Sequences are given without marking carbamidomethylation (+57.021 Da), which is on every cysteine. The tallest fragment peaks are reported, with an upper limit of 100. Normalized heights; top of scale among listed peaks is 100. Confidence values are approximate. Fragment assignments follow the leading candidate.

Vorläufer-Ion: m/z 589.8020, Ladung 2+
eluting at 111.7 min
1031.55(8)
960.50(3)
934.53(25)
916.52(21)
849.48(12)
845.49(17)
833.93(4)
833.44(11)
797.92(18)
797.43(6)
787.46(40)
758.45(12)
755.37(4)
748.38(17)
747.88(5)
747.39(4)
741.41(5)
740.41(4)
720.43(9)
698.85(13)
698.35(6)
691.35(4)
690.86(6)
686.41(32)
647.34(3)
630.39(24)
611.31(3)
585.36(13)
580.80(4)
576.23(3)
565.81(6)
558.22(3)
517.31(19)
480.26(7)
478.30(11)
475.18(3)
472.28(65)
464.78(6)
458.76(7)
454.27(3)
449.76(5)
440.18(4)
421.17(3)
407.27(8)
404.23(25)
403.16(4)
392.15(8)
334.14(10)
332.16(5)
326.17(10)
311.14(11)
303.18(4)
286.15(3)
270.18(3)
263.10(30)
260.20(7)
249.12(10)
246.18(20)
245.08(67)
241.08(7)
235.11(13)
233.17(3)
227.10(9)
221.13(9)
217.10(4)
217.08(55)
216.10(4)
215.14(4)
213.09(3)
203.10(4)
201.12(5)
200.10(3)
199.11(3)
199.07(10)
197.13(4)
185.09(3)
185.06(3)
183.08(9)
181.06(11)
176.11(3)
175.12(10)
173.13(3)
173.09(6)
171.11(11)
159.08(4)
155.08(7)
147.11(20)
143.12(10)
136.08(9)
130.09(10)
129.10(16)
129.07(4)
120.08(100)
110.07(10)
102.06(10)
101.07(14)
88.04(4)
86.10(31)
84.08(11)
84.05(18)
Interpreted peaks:
84.05  imm. E-H2O
84.08  imm. K-NH3
86.10  imm. L/I
88.04  a1
102.06  imm. E
120.08  imm. F
129.10  y1-H2O
130.09  y1-NH3
147.11  y1
185.09  int(TT-H2O)
197.13  int(TL-H2O)
199.11  int(PE-CO)
203.10  int(TT)
215.14  int(TL)
217.08  a2
221.13  int(FT-CO)
227.10  int(PE)
245.08  b2
246.18  y2
249.12  int(FT)
326.17  int(PEV)
392.15  b3
454.27  y4-H2O
458.76  y8-H2O 2+
472.28  y4
475.18  b4-H2O
576.23  b5-H2O
580.80  precursor-H2O 2+
585.36  y5
686.41  y6
787.46  y7
916.52  y8-H2O
934.53  y8
Peptide: DQ[Deamidated]FTTLPEVK (confident)
Theoretical neutral mass: 1177.5867 Da; Precursor error: +2.4 ppm; Intensity explained: 54%; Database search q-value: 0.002; Measured neutral mass: 1177.589 Da

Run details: The sample was obtained from Mus musculus. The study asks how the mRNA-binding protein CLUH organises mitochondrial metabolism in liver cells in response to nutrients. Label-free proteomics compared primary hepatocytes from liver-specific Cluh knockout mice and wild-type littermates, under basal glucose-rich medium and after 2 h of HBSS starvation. Recorded for this sample: material: primary hepatocytes; genotype: liver-specific Cluh knockout. Digestion was done with trypsin. Spectra from Q Exactive, fragmentation method HCD.